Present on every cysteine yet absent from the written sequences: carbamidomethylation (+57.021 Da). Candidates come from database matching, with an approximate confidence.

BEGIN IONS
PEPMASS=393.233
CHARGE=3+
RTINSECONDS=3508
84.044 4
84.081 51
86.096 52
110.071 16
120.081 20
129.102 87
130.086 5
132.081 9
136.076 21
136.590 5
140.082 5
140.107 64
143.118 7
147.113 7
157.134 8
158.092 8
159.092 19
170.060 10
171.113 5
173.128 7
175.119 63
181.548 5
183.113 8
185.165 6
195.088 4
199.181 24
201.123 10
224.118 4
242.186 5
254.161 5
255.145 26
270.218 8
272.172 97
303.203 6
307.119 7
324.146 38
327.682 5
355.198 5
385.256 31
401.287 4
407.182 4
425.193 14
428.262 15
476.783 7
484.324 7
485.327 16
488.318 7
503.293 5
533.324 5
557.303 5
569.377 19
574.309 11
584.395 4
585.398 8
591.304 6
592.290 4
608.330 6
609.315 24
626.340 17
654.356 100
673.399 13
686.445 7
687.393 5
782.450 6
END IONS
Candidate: WHTK(+56.03)K(+56.03)LPR
How sure: 90%
Modifications: propionylation on K4 and propionylation on K5
Molecular formula: C56H88N16O12
Theoretical neutral mass: 1176.6768 Da
Bonds covered: 6 of 7
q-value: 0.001
Order taken from the database: W1-H2
Identified fragments:
* 175.119 = y1
* 272.172 = y2
* 136.590 = y2^2
* 385.256 = y3
* 569.377 = y4
* 324.146 = b2
* 425.193 = b3
* 609.315 = b4
* 158.092 = y1-17
* 254.161 = y2-18
* 255.145 = y2-17
* 407.182 = b3-18
* 591.304 = b4-18
* 592.290 = b4-17
* 86.096 = imm. L/I
* 110.071 = imm. H
* 159.092 = imm. W

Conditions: The study covers Escherichia coli and Homo sapiens. Experimental condition: strain: A549; material: cells; treatment: 4% formaldehyde fixation; dose: 1 mM labeling reagent; time: 30 min labeling; medium: Ham's F-12K with 10% FBS. Cleavage enzyme: trypsin. Which instrument and fragmentation? Orbitrap Eclipse and HCD.